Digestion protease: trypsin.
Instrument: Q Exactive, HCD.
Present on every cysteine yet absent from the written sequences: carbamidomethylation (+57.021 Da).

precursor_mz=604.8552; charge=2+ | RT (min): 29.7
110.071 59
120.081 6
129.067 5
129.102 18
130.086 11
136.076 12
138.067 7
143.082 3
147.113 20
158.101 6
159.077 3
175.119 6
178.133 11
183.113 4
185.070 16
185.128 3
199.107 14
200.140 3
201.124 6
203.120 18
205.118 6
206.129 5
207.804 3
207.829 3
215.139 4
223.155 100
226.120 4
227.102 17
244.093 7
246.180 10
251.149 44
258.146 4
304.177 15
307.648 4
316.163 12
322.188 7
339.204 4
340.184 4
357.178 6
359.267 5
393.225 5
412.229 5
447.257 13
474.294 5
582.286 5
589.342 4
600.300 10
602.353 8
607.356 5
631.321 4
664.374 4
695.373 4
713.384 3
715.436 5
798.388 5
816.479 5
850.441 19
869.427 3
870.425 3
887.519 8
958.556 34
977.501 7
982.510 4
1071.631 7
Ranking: {"HIAATIGADIVK": 0.80, "HLAATIGADIVK": 0.15}
Observed mass: 1207.696 Da
Interpreted peaks (top candidate):
147.113 y1
246.180 y2
359.267 y3
474.294 y4
602.353 y6
715.436 y7
816.479 y8
887.519 y9
958.556 y10
1071.631 y11
251.149 b2
322.188 b3
393.225 b4
607.356 b6
304.177 b6++
664.374 b7
850.441 b9
129.102 y1-H2O
130.086 y1-NH3
589.342 b6-H2O
223.155 a2
129.067 int GA
143.082 int AA
185.128 int IA
215.139 int TI
244.093 int GAD
357.178 int IGAD
110.071 immonium H